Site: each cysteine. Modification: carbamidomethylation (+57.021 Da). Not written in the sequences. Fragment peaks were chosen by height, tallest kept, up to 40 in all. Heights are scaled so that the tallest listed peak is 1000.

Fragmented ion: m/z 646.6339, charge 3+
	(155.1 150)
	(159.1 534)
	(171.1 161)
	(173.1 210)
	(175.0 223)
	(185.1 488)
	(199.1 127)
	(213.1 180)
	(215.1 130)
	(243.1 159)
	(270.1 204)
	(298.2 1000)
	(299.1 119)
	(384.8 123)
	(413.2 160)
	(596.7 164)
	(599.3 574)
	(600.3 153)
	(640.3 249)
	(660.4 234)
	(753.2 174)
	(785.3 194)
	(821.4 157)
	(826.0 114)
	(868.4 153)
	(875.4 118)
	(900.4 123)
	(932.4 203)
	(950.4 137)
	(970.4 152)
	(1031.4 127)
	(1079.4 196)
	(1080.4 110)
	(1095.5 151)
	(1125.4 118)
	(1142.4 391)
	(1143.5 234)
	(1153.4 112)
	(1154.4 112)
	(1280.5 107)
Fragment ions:
185.1,y(1) +R[+10.0083]
298.2,y(2) +L
413.2,y(3) +D
599.3,y(5) +GE
785.3,y(6) +W
970.4,y(8) +AN
1142.4,y(10) +GD
640.3,y(11)^2 +H
826.0,y(14)^2 +EEL
175.0,b(2) +SS
1153.4,b(11)
1125.4,y(10)-NH3
270.1,b(3)-H2O
868.4,b(16)-H2O^2
159.1,immonium W
600.3,y(5) 13C
1143.5,y(10) 13C
Plausible peptides: {"SSLEELHGDANWGEDLR[+10.0083]": "99%"}
Elemental formula: C75[13C]6H122N20[15N]4O31 | Calculated monoisotopic mass: 1936.8791 Da | Matched intensity: 59% | Cleavages seen: 10 of 16 | Organism: Homo sapiens

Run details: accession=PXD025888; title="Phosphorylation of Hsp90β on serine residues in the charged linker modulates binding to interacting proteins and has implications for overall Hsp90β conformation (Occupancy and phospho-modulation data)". The sample is from Homo sapiens. The mass spectrometer was Orbitrap Fusion. Fragment masses are of low resolution, good to about 0.5 m/z.